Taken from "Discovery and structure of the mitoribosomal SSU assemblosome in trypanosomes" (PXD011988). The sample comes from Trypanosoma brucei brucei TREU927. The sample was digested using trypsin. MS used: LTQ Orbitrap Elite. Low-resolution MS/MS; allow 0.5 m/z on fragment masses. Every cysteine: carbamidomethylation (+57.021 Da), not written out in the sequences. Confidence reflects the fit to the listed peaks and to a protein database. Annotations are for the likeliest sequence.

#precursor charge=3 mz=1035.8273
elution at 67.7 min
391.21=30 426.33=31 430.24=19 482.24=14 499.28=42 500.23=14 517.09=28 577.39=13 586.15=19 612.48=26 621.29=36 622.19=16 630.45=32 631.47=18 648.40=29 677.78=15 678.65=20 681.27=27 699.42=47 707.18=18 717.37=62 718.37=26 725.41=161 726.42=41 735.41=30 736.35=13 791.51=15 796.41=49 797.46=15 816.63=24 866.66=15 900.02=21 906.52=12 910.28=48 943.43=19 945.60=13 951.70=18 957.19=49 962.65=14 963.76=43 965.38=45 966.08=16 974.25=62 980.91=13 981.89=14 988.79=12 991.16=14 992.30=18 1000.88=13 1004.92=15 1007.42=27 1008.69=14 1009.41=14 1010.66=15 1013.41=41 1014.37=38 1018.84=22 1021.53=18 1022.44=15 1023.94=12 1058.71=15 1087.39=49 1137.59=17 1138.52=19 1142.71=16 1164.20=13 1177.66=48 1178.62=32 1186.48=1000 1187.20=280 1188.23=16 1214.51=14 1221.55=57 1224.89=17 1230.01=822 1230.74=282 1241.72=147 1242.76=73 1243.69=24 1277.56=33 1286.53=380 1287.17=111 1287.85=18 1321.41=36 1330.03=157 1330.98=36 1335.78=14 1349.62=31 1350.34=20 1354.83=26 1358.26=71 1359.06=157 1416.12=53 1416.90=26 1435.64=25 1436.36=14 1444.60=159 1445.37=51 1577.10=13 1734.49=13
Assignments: {"y3 +NHR": 426.33, "y6 +PSD": 725.41, "y7 +A": 796.41, "y11": 1241.72, "y11++": 621.29, "y12 +L": 1354.83, "y16++": 910.28, "y17++ +Q": 974.25, "y19++ +II": 1087.39, "y21++ +PT": 1186.48, "y22++ +S": 1230.01, "y23++ +L": 1286.53, "y24++ +S": 1330.03, "y25++ +G": 1358.26, "y27++ +GD": 1444.60, "b4": 391.21, "b7 +GSL": 648.40, "b8 +S": 735.41, "b8-H2O": 717.37, "b24-H2O++": 1230.74, "b8-H2O isotope": 718.37, "y6 isotope": 726.42, "b8 isotope": 736.35, "y7 isotope": 797.46, "y11 isotope": 1242.76}
Potential peptides:
- SMGDGSLSPTIIQSTFELPSNFAPSDNHR (prob. 0.99)
Modified residues: none; Elemental formula: C133H205N37O47S; Matched intensity: 63%; Bond coverage: 14 of 28; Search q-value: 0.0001; Protein match: DUF4460 domain-containing protein (Tb09.160.1280, Q38FQ8); Protein positions: 91-119; Taxon: Trypanosoma brucei; Neutral mass: 3104.460 Da; Order not shown by the fragments: S1-M2, G3-D4, P9-T10, S14-E17, P19-F22, P24-D26, N27-R29